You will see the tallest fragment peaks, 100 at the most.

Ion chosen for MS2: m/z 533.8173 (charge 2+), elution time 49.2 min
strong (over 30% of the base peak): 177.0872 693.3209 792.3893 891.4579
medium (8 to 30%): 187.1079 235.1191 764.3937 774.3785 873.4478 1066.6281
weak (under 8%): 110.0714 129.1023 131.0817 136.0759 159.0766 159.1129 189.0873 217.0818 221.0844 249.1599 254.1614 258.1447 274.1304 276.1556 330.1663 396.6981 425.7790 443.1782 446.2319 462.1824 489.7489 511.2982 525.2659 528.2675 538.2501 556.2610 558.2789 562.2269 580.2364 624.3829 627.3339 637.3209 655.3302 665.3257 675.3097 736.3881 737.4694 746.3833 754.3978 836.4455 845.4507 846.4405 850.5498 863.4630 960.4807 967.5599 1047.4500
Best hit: SELLLHQKV
Probability correct: 85%
Not ruled out: DTLILHGKVA (confidence 5%)
Another sequence also explains some of the peaks.
Molecular formula: C48H83N13O14
Theoretical neutral mass: 1065.6182 Da
Cleavages seen: 4 of 8
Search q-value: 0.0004
Organism: Homo sapiens
Neutral mass: 1065.620 Da
Residues the ladder does not order: S1-E2, H6-V9
Fragment annotation, taking the likeliest candidate:
ion	m/z
imm H	110.0714
a2	189.0873
b2	217.0818
b3	330.1663
y7²⁺	425.7790
y4	511.2982
y5	624.3829
y6	737.4694
y7	850.5498
parent	1066.6281
Probable co-eluting peptide: HPTEDLVVSA, 2+, precursor 534.27. Ions: y2 177.0872, b2 235.1191, y3 276.1556, b5 580.2364, b6 693.3209, b7 792.3893, b8 891.4579

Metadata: The sample is from Homo sapiens. The spectra come from peptides that were not subjected to protease digestion. Measured on Orbitrap Ascend.